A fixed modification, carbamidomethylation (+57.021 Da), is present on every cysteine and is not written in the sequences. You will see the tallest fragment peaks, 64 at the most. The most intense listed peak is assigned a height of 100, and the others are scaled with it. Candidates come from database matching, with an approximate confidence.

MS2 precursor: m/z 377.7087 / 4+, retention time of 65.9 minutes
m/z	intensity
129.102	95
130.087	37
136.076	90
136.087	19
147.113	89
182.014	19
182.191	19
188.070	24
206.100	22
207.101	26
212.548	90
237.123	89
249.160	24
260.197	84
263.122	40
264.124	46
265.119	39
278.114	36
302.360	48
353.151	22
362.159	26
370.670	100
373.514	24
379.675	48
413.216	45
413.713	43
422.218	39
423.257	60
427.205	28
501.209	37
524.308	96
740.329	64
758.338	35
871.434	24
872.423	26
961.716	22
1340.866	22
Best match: EKDRNDLITYLK - confident
Mods: none
Chemical formula: C66H110N18O22
Calculated monoisotopic mass: 1506.8042 Da
Error: +1.0 ppm
Backbone bonds with an ion: 6 of 11
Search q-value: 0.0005
Taxon: Saccharomyces cerevisiae
Measured neutral mass: 1506.806 Da
Order not fixed by the main ion series: E1-D6
Assignments: 129.102: y(1)-H2O; 130.087: y(1)-NH3; 136.076: Imm-Y; 147.113: y(1); 237.123: int TY-CO; 260.197: y(2); 265.119: int TY; 370.670: b(6)-H2O^2; 379.675: b(6)^2; 423.257: y(3); 524.308: y(4); 740.329: b(6)-H2O; 758.338: b(6); 871.434: b(7)

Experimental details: The biological source of the sample is Saccharomyces cerevisiae. Complexome profiling of yeast mitochondria: digitonin-solubilised mitochondrial protein assemblies were separated by blue native gel electrophoresis, the gel lane was cryo-sliced into 0.3 mm slices and each slice was analysed by quantitative LC-MS to build abundance-mass profiles for the mitochondrial proteome. The profiles were used to find assemblies and quality-control factors at the protein import gate. Sample conditions: material: isolated mitochondria; extract: digitonin-solubilised protein complexes, blue native gel slice; fraction: gel slice 113. The peptides come from proteins digested with trypsin. Run on Orbitrap Exploris 480.